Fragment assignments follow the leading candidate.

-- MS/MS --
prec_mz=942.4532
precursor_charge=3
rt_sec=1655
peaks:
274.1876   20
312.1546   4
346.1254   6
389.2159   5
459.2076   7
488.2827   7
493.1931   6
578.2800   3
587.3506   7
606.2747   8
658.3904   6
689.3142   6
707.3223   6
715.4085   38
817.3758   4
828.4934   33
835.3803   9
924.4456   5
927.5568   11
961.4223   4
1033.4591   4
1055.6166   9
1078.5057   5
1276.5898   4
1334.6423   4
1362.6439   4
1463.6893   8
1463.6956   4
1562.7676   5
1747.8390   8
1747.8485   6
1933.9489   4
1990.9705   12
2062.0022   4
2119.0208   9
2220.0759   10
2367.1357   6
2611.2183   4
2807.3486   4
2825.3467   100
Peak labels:
274.1876 → y2
312.1546 → b3-H2O
346.1254 → TDE internal
389.2159 → y3
459.2076 → b4
488.2827 → y4
493.1931 → TDEF internal
578.2800 → a5
587.3506 → y5
606.2747 → b5
658.3904 → y6
689.3142 → b6-H2O
707.3223 → b6
715.4085 → y7
817.3758 → b8-H2O
828.4934 → y8
835.3803 → b8
927.5568 → y9
961.4223 → b10-H2O
1055.6166 → y10
1078.5057 → b11
1362.6439 → b14
1463.6956 → y11
1562.7676 → y12
1747.8485 → y14
1933.9489 → y16
1990.9705 → y17
2062.0022 → y18
2119.0208 → y19
2220.0759 → y20
2367.1357 → y21
2611.2183 → y23
2825.3467 → parent
Hits: {"ITDEFTGAGSVGQVC[Glutathione]QVIGAVVDVR": "90%"}
Chemical formula: C118H193N33O43S2
Calculated mass: 2824.3371 Da
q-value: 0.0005
Precursor neutral mass: 2824.338 Da

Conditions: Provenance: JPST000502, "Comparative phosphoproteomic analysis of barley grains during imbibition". Sample details: organism: Hordeum vulgare; strain: Golden Promise; material: embryo; extract: phosphopeptide enrichment (HAMMOC, titania). Proteins were subjected to digestion with trypsin. Measured on TripleTOF 5600.